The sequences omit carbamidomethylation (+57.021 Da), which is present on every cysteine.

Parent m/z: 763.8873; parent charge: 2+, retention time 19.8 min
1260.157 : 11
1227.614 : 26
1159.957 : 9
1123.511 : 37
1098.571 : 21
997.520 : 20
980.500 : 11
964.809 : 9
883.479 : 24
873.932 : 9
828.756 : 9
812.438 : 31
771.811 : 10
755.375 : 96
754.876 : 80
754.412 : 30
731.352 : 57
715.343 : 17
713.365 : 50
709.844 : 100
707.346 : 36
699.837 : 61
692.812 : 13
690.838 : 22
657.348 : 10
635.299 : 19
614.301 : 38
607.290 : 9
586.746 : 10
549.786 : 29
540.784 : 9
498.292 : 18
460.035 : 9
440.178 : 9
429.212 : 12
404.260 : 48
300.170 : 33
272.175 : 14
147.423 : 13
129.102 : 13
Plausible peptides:
* IWETNAVGHDTRK, very high
Mods: none
Formula: C66H103N21O21
Calculated monoisotopic mass: 1525.7637 Da
Precursor error: -2.4 ppm
Intensity explained: 62%
Labelled peaks:
1260.157 : 11 <?>
1227.614 : 26 <y11>
1159.957 : 9 <?>
1123.511 : 37 <b10>
1098.571 : 21 <y10>
997.520 : 20 <y9>
980.500 : 11 <y9-17>
964.809 : 9 <?>
883.479 : 24 <y8>
873.932 : 9 <?>
828.756 : 9 <?>
812.438 : 31 <y7>
771.811 : 10 <?>
755.375 : 96 <parent-17^2+>
754.876 : 80 <parent-18^2+>
754.412 : 30 <?>
731.352 : 57 <?>
715.343 : 17 <b6>
713.365 : 50 <y6>
709.844 : 100 <?>
707.346 : 36 <y12^2+>
699.837 : 61 <?>
692.812 : 13 <?>
690.838 : 22 <b12^2+>
657.348 : 10 <?>
635.299 : 19 <?>
614.301 : 38 <y11^2+>
607.290 : 9 <?>
586.746 : 10 <?>
549.786 : 29 <y10^2+>
540.784 : 9 <y10-18^2+>
498.292 : 18 <?>
460.035 : 9 <?>
440.178 : 9 <?>
429.212 : 12 <b3>
404.260 : 48 <y3>
300.170 : 33 <b2>
272.175 : 14 <a2>
147.423 : 13 <?>
129.102 : 13 <y1-18>

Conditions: Sample conditions: run type: standard. Fragment ions were generated by HCD. Source: synthetic peptides.